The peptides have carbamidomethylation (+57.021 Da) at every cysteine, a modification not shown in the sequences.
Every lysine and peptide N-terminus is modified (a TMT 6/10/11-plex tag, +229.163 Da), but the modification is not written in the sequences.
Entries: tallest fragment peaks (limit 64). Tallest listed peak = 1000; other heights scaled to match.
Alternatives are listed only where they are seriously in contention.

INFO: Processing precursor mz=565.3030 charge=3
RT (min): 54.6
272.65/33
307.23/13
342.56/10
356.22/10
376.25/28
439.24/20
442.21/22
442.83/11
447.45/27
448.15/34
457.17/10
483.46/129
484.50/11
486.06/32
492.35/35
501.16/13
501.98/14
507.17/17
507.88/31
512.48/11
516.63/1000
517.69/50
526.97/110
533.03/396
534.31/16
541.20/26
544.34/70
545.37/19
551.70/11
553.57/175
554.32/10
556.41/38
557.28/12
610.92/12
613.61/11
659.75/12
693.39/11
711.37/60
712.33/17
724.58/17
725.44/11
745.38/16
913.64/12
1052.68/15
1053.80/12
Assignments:
mz,ion
272.65,y3++
376.25,y1
442.21,y6++
447.45,y2
483.46,b9-H2O++
486.06,y7++
492.35,b9++
526.97,b10-H3PO4++
533.03,p-H3PO4+++
544.34,y3
545.37,y3 M+1
556.41,b4
557.28,b4 M+1
711.37,y4
712.33,y4 M+1
Suggested sequence: AAPSPASTAS[+79.9663]PAK, almost certain
Chemical formula: C65[13C]8H123N16[15N]2O25P
Theoretical neutral mass: 1692.8853 Da
Mass error: +1.1 ppm
Matched intensity: 39%
Cleavages seen: 7 of 12
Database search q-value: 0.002
Protein: Clathrin coat assembly protein AP180 (Snap91, Q61548)
Protein positions: 618-630
Taxon: Mus musculus
Measured neutral mass: 1692.887 Da
Residues whose order the peaks leave open: A1-S4, P5-A6, T8-A9

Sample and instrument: This one is from Mus musculus. The sample: material: striatum; treatment: L-DOPA; extract: phosphopeptide enrichment (Fe-NTA). Enzymatic digestion was performed using trypsin. Instrument used: Orbitrap Fusion. Fragmentation used: CID. Fragments were measured at unit resolution, so match them within 0.5 m/z.